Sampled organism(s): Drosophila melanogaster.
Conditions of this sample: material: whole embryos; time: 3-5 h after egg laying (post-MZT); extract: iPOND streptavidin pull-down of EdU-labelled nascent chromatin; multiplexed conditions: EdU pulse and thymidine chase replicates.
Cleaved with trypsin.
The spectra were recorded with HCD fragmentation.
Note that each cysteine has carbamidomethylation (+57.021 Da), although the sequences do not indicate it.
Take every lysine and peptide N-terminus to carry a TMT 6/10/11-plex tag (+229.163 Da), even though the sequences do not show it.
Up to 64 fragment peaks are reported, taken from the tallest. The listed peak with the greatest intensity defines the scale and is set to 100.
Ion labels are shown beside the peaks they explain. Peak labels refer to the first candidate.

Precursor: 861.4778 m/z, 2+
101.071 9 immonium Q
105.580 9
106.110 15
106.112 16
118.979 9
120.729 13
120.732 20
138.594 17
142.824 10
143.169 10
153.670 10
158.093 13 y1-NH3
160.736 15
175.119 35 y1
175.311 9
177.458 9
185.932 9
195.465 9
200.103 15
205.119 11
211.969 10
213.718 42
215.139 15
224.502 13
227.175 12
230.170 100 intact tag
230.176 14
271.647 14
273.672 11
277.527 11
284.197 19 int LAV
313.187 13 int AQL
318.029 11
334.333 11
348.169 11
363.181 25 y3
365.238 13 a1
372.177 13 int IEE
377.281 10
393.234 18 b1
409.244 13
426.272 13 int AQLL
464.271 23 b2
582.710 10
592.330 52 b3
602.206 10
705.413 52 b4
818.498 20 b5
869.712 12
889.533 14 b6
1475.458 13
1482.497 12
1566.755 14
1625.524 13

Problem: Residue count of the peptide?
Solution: It contains 13 residues.

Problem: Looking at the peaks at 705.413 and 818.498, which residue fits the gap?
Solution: The two peaks differ by 113.085; this matches leucine or isoleucine (L/I), residue mass 113.084.

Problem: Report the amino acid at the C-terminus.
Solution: Arginine, R.

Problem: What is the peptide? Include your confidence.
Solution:
1. YAQLLAVIEEMGR [0.99]

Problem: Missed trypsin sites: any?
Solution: No, none.

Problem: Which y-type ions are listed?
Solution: y1 and y3.

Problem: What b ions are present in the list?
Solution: b1, b2, b3, b4, b5 and b6.

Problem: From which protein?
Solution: CDK2-associated protein 1, isoform B (CDK2AP1, M9PEA2), residues 229 to 241.